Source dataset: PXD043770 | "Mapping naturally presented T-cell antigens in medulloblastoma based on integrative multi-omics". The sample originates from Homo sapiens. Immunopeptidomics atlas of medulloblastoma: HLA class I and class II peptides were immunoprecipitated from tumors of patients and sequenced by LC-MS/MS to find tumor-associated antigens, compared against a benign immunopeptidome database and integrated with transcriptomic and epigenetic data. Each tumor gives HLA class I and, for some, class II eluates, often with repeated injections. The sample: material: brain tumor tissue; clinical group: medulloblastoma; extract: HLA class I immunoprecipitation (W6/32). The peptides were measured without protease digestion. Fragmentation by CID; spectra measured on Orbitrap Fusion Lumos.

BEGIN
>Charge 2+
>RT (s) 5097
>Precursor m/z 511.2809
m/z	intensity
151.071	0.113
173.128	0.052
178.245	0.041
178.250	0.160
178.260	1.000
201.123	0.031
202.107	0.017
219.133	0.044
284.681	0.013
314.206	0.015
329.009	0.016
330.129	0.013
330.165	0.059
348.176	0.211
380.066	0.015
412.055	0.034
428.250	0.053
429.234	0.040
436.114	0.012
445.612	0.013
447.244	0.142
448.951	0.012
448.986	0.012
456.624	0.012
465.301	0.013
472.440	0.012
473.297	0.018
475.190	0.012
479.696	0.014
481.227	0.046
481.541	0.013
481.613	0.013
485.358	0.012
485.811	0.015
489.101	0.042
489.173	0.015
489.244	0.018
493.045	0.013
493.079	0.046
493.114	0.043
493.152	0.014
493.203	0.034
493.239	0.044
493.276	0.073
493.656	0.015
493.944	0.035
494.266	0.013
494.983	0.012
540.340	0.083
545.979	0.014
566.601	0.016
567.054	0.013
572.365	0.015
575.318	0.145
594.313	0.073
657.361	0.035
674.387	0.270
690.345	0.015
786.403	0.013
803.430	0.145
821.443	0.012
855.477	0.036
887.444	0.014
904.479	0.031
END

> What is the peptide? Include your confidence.
* SLLNFVETV, 99%

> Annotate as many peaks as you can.
a2+ = 173.13, b2+ = 201.12, y2+ = 219.13, b3+ = 314.21, y3-H2O+ = 330.17, y3+ = 348.18, b4+ = 428.25, y4-H2O+ = 429.23, y4+ = 447.24, b5+ = 575.32, y5+ = 594.31, b6-NH3+ = 657.36, b6+ = 674.39, y6-H2O+ = 690.35, b7-NH3+ = 786.40, b7+ = 803.43, y7+ = 821.44, b8-NH3+ = 887.44, b8+ = 904.48

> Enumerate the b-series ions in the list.
b2, b3, b4, b5, b6, b7 and b8.